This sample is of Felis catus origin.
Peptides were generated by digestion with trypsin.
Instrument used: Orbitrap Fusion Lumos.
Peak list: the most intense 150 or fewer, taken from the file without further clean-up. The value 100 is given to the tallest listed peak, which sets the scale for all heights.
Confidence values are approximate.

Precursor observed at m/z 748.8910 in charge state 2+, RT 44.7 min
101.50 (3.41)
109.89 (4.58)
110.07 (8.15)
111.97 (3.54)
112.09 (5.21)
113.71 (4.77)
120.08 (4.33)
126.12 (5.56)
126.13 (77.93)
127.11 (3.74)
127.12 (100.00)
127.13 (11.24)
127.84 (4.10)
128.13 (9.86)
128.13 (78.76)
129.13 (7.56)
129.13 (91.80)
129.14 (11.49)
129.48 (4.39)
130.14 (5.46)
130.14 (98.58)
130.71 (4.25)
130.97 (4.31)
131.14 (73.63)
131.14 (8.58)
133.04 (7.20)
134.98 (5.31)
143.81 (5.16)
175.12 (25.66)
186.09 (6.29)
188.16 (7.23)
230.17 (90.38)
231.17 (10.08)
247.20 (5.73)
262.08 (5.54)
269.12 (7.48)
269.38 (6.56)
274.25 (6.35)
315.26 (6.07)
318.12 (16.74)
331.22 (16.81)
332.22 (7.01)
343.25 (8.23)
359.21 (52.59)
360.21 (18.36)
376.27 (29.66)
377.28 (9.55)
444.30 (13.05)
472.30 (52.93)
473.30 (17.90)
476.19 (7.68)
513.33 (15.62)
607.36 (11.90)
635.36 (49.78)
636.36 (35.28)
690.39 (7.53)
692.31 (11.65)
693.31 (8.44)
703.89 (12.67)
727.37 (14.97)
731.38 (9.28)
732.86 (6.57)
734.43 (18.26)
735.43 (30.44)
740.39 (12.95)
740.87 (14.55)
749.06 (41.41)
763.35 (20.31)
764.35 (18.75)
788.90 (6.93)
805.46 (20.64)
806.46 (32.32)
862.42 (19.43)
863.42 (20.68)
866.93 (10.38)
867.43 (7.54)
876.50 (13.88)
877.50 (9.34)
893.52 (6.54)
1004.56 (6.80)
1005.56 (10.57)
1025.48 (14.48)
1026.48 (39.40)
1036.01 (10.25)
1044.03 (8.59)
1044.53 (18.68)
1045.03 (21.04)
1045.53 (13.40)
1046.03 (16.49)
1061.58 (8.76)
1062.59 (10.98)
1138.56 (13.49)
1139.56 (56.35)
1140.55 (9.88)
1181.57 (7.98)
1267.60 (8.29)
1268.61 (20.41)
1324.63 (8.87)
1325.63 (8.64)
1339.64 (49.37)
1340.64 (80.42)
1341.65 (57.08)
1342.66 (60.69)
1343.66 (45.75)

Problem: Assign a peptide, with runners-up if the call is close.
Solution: (tmt)-ELYVAAQGTC(cam)R
Confidence: 99%
Next best: none close

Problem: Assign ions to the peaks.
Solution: 112.09 is R-NH3 immonium; 126.12 is reporter ion; 126.13 is reporter ion; 127.12 is reporter ion; 127.13 is reporter ion; 128.13 is reporter ion; 128.13 is reporter ion; 129.13 is reporter ion; 129.13 is reporter ion; 129.14 is reporter ion; 130.14 is reporter ion; 130.14 is reporter ion; 131.14 is reporter ion; 131.14 is reporter ion; 133.04 is C(cam) immonium; 175.12 is y1+; 230.17 is intact tag; 231.17 is intact tag M+1; 318.12 is y2-NH3+; 331.22 is a1+; 332.22 is a1+ M+1; 359.21 is b1+; 360.21 is b1+ M+1; 444.30 is a2+; 472.30 is b2+; 473.30 is b2+ M+1; 476.19 is y4-NH3+; 607.36 is a3+; 635.36 is b3+; 636.36 is b3+ M+1; 692.31 is y6+; 693.31 is y6+ M+1; 734.43 is b4+; 763.35 is y7+; 764.35 is y7+ M+1; 805.46 is b5+; 862.42 is y8+; 863.42 is y8+ M+1; 876.50 is b6+; 877.50 is b6+ M+1; 1004.56 is b7+; 1025.48 is y9+; 1061.58 is b8+; 1062.59 is b8+ M+1; 1138.56 is y10+

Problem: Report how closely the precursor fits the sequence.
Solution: Computed m/z 748.8901, giving +1.2 ppm error.